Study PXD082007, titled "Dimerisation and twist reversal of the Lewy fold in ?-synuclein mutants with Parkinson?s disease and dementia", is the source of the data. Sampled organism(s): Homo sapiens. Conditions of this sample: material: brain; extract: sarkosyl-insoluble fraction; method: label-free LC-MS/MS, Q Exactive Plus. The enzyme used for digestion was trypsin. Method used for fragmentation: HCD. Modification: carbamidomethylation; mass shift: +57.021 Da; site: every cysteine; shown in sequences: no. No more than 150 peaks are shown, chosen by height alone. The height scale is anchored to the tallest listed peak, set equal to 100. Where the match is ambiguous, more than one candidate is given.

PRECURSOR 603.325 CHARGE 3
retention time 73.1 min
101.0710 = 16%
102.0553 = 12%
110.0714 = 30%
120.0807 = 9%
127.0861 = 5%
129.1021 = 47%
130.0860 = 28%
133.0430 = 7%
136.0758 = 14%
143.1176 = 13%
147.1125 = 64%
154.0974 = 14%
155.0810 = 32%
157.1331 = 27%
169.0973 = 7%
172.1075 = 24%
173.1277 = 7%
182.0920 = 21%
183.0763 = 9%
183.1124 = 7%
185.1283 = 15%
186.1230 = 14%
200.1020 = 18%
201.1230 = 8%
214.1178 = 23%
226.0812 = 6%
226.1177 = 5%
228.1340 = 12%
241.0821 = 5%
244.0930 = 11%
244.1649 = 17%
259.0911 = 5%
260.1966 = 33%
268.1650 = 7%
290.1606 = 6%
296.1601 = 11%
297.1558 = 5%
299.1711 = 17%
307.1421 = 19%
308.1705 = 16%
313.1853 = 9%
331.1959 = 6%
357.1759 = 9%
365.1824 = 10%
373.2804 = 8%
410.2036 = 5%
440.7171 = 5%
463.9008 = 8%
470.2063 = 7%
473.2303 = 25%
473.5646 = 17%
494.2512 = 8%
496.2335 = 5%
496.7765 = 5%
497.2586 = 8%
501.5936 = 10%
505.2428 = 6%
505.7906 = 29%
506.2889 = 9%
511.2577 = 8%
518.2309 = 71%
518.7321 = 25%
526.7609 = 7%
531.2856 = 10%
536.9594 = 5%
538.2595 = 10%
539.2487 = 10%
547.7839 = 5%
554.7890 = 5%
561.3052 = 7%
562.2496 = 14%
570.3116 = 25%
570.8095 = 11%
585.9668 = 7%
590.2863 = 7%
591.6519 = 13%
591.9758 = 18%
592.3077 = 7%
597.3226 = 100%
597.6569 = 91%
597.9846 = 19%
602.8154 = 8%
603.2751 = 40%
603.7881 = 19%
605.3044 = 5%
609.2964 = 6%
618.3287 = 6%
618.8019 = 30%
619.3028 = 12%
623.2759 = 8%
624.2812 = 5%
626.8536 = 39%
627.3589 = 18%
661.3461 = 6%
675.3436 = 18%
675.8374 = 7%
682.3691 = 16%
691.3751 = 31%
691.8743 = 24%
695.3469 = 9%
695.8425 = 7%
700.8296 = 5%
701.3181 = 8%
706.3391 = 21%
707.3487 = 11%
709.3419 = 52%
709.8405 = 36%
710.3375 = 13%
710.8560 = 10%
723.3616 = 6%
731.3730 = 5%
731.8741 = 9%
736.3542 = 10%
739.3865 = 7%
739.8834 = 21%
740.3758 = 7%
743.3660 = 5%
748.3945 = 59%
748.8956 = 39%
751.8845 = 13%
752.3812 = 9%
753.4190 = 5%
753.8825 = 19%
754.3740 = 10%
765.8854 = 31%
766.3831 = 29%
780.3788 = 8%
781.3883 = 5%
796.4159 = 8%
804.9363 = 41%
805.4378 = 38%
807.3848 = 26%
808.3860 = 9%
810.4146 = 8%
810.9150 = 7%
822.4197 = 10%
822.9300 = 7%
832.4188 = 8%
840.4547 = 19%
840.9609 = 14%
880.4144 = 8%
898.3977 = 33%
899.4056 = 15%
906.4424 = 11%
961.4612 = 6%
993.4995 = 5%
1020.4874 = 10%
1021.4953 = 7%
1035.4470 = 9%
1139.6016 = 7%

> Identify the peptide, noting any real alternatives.
QALNEIETRHNEIIK
Probability: 99%

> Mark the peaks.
[(101.0710, "a1"), (102.0553, "imm(E)"), (110.0714, "imm(H)"), (129.1021, "y1-H2O"), (130.0860, "y1-NH3"), (147.1125, "y1"), (157.1331, "int AL-CO"), (172.1075, "a2"), (182.0920, "b2-H2O"), (183.0763, "b2-NH3"), (185.1283, "int AL"), (200.1020, "b2"), (226.0812, "int NE-H2O"), (228.1340, "int LN"), (244.0930, "int NE"), (260.1966, "y2"), (296.1601, "b3-NH3"), (299.1711, "int ALN"), (313.1853, "b3"), (357.1759, "int LNE"), (373.2804, "y3"), (410.2036, "b4-NH3"), (505.7906, "y8(2+)"), (506.2889, "y8(2+)+i"), (536.9594, "y13(3+)"), (538.2595, "b5-H2O"), (539.2487, "b5-NH3"), (561.3052, "y9-H2O(2+)"), (570.3116, "y9(2+)"), (570.8095, "y9(2+)+i"), (597.3226, "prec-H2O(3+)"), (597.6569, "prec-H2O(3+)+i"), (626.8536, "y10(2+)"), (627.3589, "y10(2+)+i"), (682.3691, "y11-H2O(2+)"), (691.3751, "y11(2+)"), (691.8743, "y11(2+)+i"), (709.3419, "b12-H2O(2+)"), (709.8405, "b12-H2O(2+)+i"), (710.3375, "b12-H2O(2+)+2i"), (739.3865, "y12-H2O(2+)"), (739.8834, "y12-NH3(2+)"), (748.3945, "y12(2+)"), (748.8956, "y12(2+)+i"), (753.4190, "y6"), (765.8854, "b13-H2O(2+)"), (766.3831, "b13-H2O(2+)+i"), (780.3788, "b7-H2O"), (781.3883, "b7-H2O+i"), (796.4159, "y13-NH3(2+)"), (804.9363, "y13(2+)"), (805.4378, "y13(2+)+i"), (822.4197, "b14-H2O(2+)"), (840.4547, "y14(2+)"), (840.9609, "y14(2+)+i"), (1139.6016, "y9")]